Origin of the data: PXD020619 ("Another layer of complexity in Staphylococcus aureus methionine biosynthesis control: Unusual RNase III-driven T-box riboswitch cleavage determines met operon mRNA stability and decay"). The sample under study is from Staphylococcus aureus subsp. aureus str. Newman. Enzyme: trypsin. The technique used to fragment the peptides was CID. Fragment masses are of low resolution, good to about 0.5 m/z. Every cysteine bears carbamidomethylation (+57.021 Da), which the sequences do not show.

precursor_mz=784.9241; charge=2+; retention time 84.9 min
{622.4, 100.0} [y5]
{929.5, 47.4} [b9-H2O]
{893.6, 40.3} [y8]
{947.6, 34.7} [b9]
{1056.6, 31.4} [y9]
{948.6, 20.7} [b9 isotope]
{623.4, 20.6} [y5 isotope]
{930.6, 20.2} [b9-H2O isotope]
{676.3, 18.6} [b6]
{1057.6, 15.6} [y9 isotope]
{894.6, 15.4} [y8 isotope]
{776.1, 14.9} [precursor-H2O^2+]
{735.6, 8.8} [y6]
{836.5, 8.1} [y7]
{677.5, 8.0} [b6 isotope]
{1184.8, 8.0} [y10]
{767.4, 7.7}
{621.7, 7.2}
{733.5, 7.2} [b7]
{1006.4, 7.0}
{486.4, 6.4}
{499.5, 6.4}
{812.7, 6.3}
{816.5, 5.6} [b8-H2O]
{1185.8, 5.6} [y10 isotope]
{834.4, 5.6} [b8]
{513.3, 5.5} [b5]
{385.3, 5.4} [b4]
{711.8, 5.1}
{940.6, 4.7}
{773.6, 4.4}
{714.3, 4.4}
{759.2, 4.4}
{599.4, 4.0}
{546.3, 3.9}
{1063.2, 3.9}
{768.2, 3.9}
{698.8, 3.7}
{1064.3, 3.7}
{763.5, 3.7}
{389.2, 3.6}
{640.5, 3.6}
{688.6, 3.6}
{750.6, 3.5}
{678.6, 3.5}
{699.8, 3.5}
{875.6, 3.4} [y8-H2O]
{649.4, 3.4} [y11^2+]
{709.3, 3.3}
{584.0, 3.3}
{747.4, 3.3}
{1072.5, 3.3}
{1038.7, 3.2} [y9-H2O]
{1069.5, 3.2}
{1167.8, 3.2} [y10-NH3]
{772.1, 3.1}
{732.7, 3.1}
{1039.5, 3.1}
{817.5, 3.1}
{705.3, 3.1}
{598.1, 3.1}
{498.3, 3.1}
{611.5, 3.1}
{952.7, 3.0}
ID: AAELQYGTIPQLEK[Label:13C(6)15N(2)]
Confidence: 0.99
Intensity explained: 75%; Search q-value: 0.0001; Source protein: Chaperone protein ClpB (clpB, Q99VB5); Protein positions: 497-510; Observed mass: 1567.834 Da; Stretches of unproven order: A1-E3, P10-K14